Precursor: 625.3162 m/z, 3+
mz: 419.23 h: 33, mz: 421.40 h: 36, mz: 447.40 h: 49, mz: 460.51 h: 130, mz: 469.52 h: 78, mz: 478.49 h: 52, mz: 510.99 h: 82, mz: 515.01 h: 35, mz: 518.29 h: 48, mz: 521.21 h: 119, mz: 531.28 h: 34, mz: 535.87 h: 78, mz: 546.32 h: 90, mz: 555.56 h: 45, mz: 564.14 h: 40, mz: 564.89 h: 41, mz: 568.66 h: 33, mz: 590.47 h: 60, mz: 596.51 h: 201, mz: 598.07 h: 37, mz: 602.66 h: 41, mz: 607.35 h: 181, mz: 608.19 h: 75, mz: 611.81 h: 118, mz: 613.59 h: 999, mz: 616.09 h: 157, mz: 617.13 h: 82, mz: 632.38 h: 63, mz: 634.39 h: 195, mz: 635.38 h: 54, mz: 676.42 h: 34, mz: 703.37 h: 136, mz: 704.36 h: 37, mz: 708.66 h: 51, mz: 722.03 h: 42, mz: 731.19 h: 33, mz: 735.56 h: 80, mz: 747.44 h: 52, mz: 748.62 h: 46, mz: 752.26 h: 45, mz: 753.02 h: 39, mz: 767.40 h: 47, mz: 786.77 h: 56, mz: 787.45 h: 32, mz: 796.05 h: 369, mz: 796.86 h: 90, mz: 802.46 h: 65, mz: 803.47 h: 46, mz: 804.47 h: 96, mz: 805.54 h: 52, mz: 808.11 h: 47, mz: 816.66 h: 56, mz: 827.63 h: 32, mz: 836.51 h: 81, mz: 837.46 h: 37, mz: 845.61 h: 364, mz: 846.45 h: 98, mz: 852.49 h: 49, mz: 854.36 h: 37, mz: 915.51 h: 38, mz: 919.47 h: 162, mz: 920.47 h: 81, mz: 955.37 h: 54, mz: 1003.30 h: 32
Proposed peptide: SPVSSHDGSTN(deam)GLINFIK
Reliability: strong
Modifications: deamidation on N11 | Mass error: +2.7 ppm | Matched intensity: 37% | Backbone bonds with an ion: 10 of 17 | Protein: Glucose-6-phosphate isomerase (BEMITA_LOCUS13744, A0A9P0ALT6) | Protein's organism: Bemisia tabaci | Neutral mass: 1872.927 Da | Order not fixed by the main ion series: S4-G8, N15-K18
Explained peaks:
mz: 419.23 h: 33 id: unassigned, mz: 421.40 h: 36 id: unassigned, mz: 447.40 h: 49 id: unassigned, mz: 460.51 h: 130 id: y8(2+), mz: 469.52 h: 78 id: unassigned, mz: 478.49 h: 52 id: unassigned, mz: 510.99 h: 82 id: y9(2+), mz: 515.01 h: 35 id: unassigned, mz: 518.29 h: 48 id: unassigned, mz: 521.21 h: 119 id: y4, mz: 531.28 h: 34 id: unassigned, mz: 535.87 h: 78 id: unassigned, mz: 546.32 h: 90 id: unassigned, mz: 555.56 h: 45 id: unassigned, mz: 564.14 h: 40 id: unassigned, mz: 564.89 h: 41 id: unassigned, mz: 568.66 h: 33 id: unassigned, mz: 590.47 h: 60 id: unassigned, mz: 596.51 h: 201 id: y17(3+), mz: 598.07 h: 37 id: unassigned, mz: 602.66 h: 41 id: unassigned, mz: 607.35 h: 181 id: unassigned, mz: 608.19 h: 75 id: unassigned, mz: 611.81 h: 118 id: b13-18(2+), mz: 613.59 h: 999 id: unassigned, mz: 616.09 h: 157 id: unassigned, mz: 617.13 h: 82 id: unassigned, mz: 632.38 h: 63 id: unassigned, mz: 634.39 h: 195 id: y5, mz: 635.38 h: 54 id: y5 iso1, mz: 676.42 h: 34 id: unassigned, mz: 703.37 h: 136 id: unassigned, mz: 704.36 h: 37 id: unassigned, mz: 708.66 h: 51 id: unassigned, mz: 722.03 h: 42 id: unassigned, mz: 731.19 h: 33 id: unassigned, mz: 735.56 h: 80 id: unassigned, mz: 747.44 h: 52 id: y6, mz: 748.62 h: 46 id: unassigned, mz: 752.26 h: 45 id: unassigned, mz: 753.02 h: 39 id: unassigned, mz: 767.40 h: 47 id: b8, mz: 786.77 h: 56 id: unassigned, mz: 787.45 h: 32 id: unassigned, mz: 796.05 h: 369 id: y15(2+), mz: 796.86 h: 90 id: unassigned, mz: 802.46 h: 65 id: unassigned, mz: 803.47 h: 46 id: unassigned, mz: 804.47 h: 96 id: y7, mz: 805.54 h: 52 id: y7 iso1, mz: 808.11 h: 47 id: unassigned, mz: 816.66 h: 56 id: unassigned, mz: 827.63 h: 32 id: unassigned, mz: 836.51 h: 81 id: unassigned, mz: 837.46 h: 37 id: unassigned, mz: 845.61 h: 364 id: y16(2+), mz: 846.45 h: 98 id: unassigned, mz: 852.49 h: 49 id: unassigned, mz: 854.36 h: 37 id: b9, mz: 915.51 h: 38 id: unassigned, mz: 919.47 h: 162 id: y8, mz: 920.47 h: 81 id: y8 iso1, mz: 955.37 h: 54 id: b10, mz: 1003.30 h: 32 id: unassigned

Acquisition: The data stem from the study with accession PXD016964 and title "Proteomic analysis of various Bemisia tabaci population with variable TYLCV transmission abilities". The sample was obtained from Bemisia tabaci. Sample details: material: whole adult insects; medium: cotton seedlings. Enzymatic digestion was performed using trypsin. Acquisition instrument: LTQ Orbitrap Velos. Fragment masses are of low resolution, good to about 0.5 m/z.